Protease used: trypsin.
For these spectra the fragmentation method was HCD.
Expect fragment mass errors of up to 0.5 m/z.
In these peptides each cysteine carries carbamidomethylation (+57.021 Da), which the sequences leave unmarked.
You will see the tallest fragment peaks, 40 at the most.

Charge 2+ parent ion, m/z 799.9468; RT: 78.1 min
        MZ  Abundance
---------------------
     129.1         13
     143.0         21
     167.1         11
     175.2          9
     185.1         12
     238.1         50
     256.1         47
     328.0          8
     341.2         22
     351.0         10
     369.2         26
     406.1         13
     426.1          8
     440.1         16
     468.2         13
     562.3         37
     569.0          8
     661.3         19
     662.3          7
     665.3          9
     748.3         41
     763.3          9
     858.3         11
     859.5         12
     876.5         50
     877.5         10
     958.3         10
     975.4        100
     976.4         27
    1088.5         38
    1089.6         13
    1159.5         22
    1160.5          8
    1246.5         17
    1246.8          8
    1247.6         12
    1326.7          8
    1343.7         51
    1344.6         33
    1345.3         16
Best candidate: [Carbamyl]-VLPSAIVQSVGVSSGR
Match confidence: 85%
PTMs: carbamylation on the N-terminus | Precursor error: +0.2 ppm | Explained intensity: 78% | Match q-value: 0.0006 | Precursor neutral mass: 1597.879 Da | Order not fixed by the main ion series: G11-V12, S13-G15
What each peak is: 175.2: y1 +R; 406.1: y4 +SSG; 562.3: y6 +GV; 661.3: y7 +V; 748.3: y8 +S; 876.5: y9 +Q; 975.4: y10 +V; 1088.5: y11 +I; 1159.5: y12 +A; 1246.5: y13 +S; 1343.7: y14 +P; 143.0: b1 +[Carbamyl]-V; 256.1: b2 +L; 440.1: b4 +PS; 426.1: b8^2; 858.3: y9-H2O; 958.3: y10-NH3; 1326.7: y14-NH3; 238.1: b2-H2O; 662.3: y7 13C; 877.5: y9 13C; 976.4: y10 13C; 1089.6: y11 13C; 1160.5: y12 13C; 1344.6: y14 13C